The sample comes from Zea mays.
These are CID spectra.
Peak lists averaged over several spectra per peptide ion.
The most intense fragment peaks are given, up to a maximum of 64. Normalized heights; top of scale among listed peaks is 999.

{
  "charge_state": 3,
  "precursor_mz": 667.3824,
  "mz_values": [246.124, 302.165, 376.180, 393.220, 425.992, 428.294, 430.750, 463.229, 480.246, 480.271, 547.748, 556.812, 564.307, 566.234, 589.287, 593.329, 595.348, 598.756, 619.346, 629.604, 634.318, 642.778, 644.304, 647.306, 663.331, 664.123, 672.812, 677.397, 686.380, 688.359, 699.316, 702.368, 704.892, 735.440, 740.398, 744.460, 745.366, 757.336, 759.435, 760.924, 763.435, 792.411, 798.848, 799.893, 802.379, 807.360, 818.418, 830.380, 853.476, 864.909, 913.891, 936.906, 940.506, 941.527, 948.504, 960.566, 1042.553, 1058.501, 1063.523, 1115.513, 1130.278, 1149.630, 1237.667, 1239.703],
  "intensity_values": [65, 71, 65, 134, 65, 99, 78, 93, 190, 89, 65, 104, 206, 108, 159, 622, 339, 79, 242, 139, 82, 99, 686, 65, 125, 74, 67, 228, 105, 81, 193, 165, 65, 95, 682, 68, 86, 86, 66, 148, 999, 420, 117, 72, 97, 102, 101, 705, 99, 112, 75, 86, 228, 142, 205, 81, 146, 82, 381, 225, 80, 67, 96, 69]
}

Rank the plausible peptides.
  LRPIDPAPVTSIFLSAFR	firm

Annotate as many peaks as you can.
302.165 internal TSI | 376.180 y3-NH3 | 393.220 y3 | 430.750 b8(2+) | 463.229 y4-NH3 | 480.246 y4 | 480.271 b9(2+) | 593.329 y5 | 595.348 b5 | 619.346 y11(2+) | 735.440 a7 | 740.398 y6 | 760.924 b14(2+) | 763.435 b7 | 853.476 y7 | 940.506 y8 | 941.527 b9-H2O | 1042.553 b10-H2O | 1237.667 y11

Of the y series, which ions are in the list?
y3, y4, y5, y6, y7, y8 and y11.

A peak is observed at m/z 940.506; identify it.
The annotation at m/z 940.506 is y8, which stands for the last 8 residues (SIFLSAFR), charge 1+.